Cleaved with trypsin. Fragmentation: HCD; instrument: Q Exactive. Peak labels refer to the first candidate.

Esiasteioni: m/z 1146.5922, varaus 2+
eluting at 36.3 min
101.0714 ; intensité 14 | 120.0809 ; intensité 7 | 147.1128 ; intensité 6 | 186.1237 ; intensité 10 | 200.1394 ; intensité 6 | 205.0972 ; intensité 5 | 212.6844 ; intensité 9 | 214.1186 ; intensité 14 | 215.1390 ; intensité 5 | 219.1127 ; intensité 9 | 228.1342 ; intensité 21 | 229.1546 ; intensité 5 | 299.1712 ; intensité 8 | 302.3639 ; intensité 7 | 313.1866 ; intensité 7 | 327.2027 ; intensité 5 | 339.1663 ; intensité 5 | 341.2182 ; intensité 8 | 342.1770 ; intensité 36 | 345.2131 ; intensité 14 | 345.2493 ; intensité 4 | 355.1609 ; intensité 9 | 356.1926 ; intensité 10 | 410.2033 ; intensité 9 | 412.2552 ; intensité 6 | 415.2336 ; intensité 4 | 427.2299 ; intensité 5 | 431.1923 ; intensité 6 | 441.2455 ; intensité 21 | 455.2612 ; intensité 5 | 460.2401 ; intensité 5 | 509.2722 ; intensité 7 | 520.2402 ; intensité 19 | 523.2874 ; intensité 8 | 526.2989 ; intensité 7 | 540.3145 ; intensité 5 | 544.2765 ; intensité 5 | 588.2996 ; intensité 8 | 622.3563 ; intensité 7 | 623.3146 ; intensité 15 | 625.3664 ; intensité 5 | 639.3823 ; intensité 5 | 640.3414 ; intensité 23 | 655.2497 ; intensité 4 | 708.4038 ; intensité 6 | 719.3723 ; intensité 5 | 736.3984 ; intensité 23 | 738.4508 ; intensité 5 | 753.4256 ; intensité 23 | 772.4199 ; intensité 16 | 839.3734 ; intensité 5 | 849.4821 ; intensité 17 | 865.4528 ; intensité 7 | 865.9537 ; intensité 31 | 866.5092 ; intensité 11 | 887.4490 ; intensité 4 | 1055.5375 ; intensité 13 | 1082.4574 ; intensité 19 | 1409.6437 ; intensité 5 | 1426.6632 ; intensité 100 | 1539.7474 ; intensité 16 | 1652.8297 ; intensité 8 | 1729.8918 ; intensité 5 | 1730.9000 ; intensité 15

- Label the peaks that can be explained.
  y1	147.11
y3	345.21
y4	460.24
y5	588.30
y7	772.42
y8	887.45
y10	1055.54
y13	1426.66
y14	1539.75
y15	1652.83
b2	214.12
b3	342.18
b4	441.25
b6	640.34
b7	753.43
b8	866.51
y3-H2O	327.20
y13-NH3	1409.64
b6-NH3	623.31
b7-NH3	736.40
b8-NH3	849.48
a2	186.12
int VQ-CO	200.14
int VQ	228.13
int VQA	299.17
int QAL	313.19
int PADA	355.16
int QVQ	356.19
int VQAL	412.26
int QVQA	427.23
int VQVQ	455.26
int PNC(+57.02)PAD	655.25
Imm-Q	101.07

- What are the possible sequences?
  NVQVQALLPNC(+57.02)PADAIQDPTK (confidence 99%)

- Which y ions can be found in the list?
  y1, y3, y4, y5, y7, y8, y10, y13, y14 and y15.

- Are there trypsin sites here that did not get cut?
  There are none.

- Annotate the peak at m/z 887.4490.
  The peak at m/z 887.4490 is the ion y8, which here means the last 8 residues (DAIQDPTK), charge 1+.

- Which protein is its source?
  Efflux RND transporter periplasmic adaptor subunit (O6C86_09745, A0A2S6FAU6), residues 250 to 270; the same sequence is also encoded elsewhere (other genes: 2).